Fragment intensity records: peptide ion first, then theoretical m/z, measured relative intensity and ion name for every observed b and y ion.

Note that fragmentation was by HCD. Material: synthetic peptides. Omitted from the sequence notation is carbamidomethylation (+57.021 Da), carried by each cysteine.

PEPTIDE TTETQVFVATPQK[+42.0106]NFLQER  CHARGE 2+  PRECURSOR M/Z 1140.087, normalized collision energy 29
175.119	4	y1
203.103	4	b2
304.162	4	y2
332.145	6	b3
432.220	9	y3
433.193	5	b4
545.304	5	y4
561.251	10	b5
601.320	3	y9++
660.320	13	b6
692.373	4	y5
806.416	8	y6
807.388	8	b7
906.457	5	b8
976.521	4	y7
977.494	4	b9
1078.542	3	b10
1104.580	1	y8
1201.632	100	y9
1302.680	49	y10
1303.653	9	b12
1373.717	72	y11
1472.786	31	y12
1473.758	6	b13
1619.854	40	y13
1718.922	9	y14

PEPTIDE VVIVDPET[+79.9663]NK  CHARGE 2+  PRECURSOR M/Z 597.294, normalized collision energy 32
147.113	9	y1
199.144	100	b2
261.156	9	y2
312.228	28	b3
334.636	2	y5++
411.297	3	b4
547.760	9	y9++
668.265	85	y5
783.292	39	y6
882.360	36	y7
995.445	35	y8
1094.513	4	y9

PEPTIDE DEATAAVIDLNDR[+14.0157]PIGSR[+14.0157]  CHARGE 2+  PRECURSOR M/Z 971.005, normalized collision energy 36
189.135	17	y1
245.077	23	b2
276.167	1	y2
316.114	15	b3
333.188	4	y3
417.162	11	b4
488.199	10	b5
528.301	100	y9++
543.325	33	y5
559.236	21	b6
585.815	5	y10++
642.357	4	y11++
658.304	5	b7
691.891	2	y12++
713.442	19	y6
727.410	3	y13++
762.928	5	y14++
771.388	1	b8
848.971	14	y16++
913.492	35	y17++
1055.596	2	y9
1283.707	2	y11

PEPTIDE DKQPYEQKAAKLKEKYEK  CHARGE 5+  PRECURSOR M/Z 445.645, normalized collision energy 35
147.113	100	y1
244.129	38	b2
276.155	11	y2
313.183	5	y7+++
348.682	3	y5++
372.188	36	b3
379.561	2	y9+++
403.240	2	y10+++
412.729	8	y6++
439.219	25	y3
469.241	18	b4
510.288	8	b13+++
531.638	10	y13+++
533.319	10	y8++
553.302	5	b14+++
567.314	13	y4
568.837	18	y9++
585.993	15	y14+++
604.356	28	y10++
668.403	11	y11++
696.356	15	y5
796.954	3	y13++
824.451	8	y6
937.535	3	y7

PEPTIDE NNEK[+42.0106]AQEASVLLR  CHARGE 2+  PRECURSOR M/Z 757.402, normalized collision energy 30
175.119	19	y1
229.093	2	b2
288.203	15	y2
358.136	5	b3
401.287	31	y3
500.355	14	y4
528.241	30	b4
587.388	31	y5
599.278	10	b5
658.425	43	y6
727.337	5	b6
787.467	52	y7
856.380	3	b7
915.526	73	y8
986.563	100	y9

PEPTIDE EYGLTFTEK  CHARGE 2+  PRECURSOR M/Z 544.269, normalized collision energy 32
147.113	22	y1
276.155	12	y2
293.113	5	b2
377.203	31	y3
524.271	30	y4
625.319	100	y5
738.403	11	y6
795.425	68	y7

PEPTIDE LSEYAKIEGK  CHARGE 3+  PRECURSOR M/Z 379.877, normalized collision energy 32
147.113	23	y1
201.123	14	b2
204.134	100	y2
287.682	5	y5++
323.200	11	y6++
330.166	2	b3
333.177	49	y3
404.732	65	y7++
446.261	75	y4
469.253	9	y8++
512.769	35	y9++
574.356	58	y5
645.393	97	y6
692.361	9	b6
808.456	86	y7
937.499	4	y8

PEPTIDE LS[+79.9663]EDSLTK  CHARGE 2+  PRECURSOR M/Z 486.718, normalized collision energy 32
147.113	77	y1
248.160	100	y2
281.090	12	b2
361.245	23	y3
448.277	61	y4
563.304	68	y5
692.346	27	y6
859.344	38	y7

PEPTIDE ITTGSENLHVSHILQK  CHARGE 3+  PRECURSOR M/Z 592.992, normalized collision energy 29
147.113	7	y1
215.139	25	b2
275.171	8	y2
388.255	9	y3
481.283	2	y8++
501.340	4	y4
594.846	4	y10++
638.398	3	y5
638.818	2	b12++
659.367	4	y11++
702.883	10	y12++
725.430	12	y6
731.394	33	y13++
781.918	100	y14++
824.499	8	y7
832.442	53	y15++
961.558	10	y8
1074.642	3	y9
1389.712	1	b13

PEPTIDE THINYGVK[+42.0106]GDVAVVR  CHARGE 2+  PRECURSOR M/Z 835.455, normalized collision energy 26
175.119	9	y1
239.114	100	b2
352.198	60	b3
466.241	28	b4
543.361	18	y5
629.304	30	b5
715.410	29	y7
784.931	25	y14++
885.515	32	y8
955.500	19	b8
984.584	7	y9
1041.605	76	y10
1127.548	8	b10
1204.668	32	y11
1318.711	87	y12
1431.795	59	y13

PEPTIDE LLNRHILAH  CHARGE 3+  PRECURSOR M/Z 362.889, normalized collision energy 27
156.077	97	y1
227.114	36	y2
227.145	2	y4++
227.175	5	b2
295.674	3	y5++
317.693	16	b5++
340.198	21	y3
373.725	3	y6++
374.235	14	b6++
430.746	73	y7++
453.282	9	y4
466.295	4	b8++
487.288	100	y8++
497.319	5	b4
590.341	3	y5
634.378	36	b5
747.462	15	b6

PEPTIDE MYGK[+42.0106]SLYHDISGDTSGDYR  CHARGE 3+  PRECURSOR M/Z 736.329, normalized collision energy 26
295.111	12	b2
338.182	24	y2
352.133	3	b3
510.231	3	y4
522.238	4	b4
569.255	8	b9++
597.263	7	y5
661.784	8	y12++
669.313	2	b11++
698.310	10	y6
743.316	7	y13++
755.338	3	b13++
799.858	4	y14++
813.337	3	y7
843.374	27	y15++
870.359	12	y8
928.427	8	y16++
956.937	100	y17++
1038.469	37	y18++
1070.475	6	y10
1137.503	2	b9
1185.502	8	y11
1250.587	2	b10
1322.561	5	y12
1485.624	2	y13